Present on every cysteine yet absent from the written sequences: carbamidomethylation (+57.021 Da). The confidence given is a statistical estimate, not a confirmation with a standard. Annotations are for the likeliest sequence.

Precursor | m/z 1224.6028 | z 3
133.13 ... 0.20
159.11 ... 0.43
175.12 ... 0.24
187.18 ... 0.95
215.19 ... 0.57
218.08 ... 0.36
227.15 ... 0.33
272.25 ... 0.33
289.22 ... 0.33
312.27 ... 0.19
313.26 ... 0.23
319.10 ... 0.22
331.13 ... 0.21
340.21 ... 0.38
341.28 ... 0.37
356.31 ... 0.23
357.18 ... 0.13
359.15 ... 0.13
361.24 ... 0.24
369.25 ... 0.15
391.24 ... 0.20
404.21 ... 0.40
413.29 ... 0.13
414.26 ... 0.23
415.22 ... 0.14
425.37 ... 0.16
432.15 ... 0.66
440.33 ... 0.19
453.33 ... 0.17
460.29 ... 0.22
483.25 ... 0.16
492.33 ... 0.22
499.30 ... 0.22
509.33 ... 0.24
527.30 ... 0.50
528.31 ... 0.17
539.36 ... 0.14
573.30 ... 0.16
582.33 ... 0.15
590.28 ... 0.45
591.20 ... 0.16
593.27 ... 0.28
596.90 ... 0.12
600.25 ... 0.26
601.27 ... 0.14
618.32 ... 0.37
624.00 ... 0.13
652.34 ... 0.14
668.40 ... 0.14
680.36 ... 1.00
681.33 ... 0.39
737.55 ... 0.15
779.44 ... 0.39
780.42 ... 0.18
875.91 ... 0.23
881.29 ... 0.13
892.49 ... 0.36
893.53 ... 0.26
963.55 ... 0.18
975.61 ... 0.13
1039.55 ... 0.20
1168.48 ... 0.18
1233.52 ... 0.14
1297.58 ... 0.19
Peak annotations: y6 at 680.36, a2 at 187.18, b4 at 432.15, b2 at 215.19, a5 at 590.28, imm W at 159.11, a4 at 404.21, y7 at 779.44, y6 isotope at 681.33, b5 at 618.32, y8 at 892.49, b3 at 272.25, y5 at 593.27, y8 isotope at 893.53, b5-18 at 600.25, y1 at 175.12, b4-18 at 414.26, y4 at 492.33, y9 at 1039.55, y3 at 391.24, y11 at 1297.58, y7 isotope at 780.42, y10 at 1168.48, b5-18 isotope at 601.27
Proposed sequence: TLGCWPLTGAVESHAQTLPEIIEEM[Oxidation]LVSTTSER, highly likely, 90%
Chemical formula: C158H255N41O55S2; Explained intensity: 52%; Bond coverage: 14 of 32; Observed mass: 3670.787 Da

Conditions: Sample from Salmonella phage SPN3US. Protease for the digest: trypsin. The instrument used was Orbitrap Fusion Lumos. Fragment tolerance: 0.5 m/z.